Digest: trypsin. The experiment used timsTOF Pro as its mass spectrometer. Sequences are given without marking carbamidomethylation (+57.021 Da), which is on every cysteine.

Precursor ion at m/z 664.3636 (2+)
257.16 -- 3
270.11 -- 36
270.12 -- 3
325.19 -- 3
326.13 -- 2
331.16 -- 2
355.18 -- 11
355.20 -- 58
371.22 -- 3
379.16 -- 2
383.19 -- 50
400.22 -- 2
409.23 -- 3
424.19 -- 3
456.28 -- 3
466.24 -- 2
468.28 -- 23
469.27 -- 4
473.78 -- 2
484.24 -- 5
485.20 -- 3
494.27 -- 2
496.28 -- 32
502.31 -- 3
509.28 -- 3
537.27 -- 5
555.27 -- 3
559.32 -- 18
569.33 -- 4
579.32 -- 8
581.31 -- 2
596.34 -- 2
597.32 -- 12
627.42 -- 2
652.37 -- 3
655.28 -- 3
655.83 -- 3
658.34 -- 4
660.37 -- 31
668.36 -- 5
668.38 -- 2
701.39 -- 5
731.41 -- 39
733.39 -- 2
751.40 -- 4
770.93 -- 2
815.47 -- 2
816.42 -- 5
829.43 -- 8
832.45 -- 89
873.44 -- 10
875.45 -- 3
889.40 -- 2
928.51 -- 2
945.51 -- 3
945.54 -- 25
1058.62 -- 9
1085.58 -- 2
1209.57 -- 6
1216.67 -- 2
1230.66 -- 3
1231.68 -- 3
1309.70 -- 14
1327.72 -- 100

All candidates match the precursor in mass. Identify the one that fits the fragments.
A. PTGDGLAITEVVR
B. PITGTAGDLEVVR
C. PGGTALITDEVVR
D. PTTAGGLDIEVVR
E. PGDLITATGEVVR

Option E, PGDLITATGEVVR. Matched b and y ions by option: 2 for A, 2 for B, 2 for C, 2 for D and 12 for E.

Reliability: 99%
Identified fragments: 1327.72 = precursor, 832.45 = y8, 355.20 = a4, 383.19 = b4, 731.41 = y7, 270.11 = b3, 496.28 = b5, 660.37 = y6, 945.54 = y9, 468.28 = a5, 559.32 = y5, 597.32 = b6, 1058.62 = y10, 579.32 = b6-H2O, 668.36 = b7, 569.33 = a6, 751.40 = b8-H2O, 1230.66 = y12, 928.51 = y9-NH3, 331.16 = internal TATG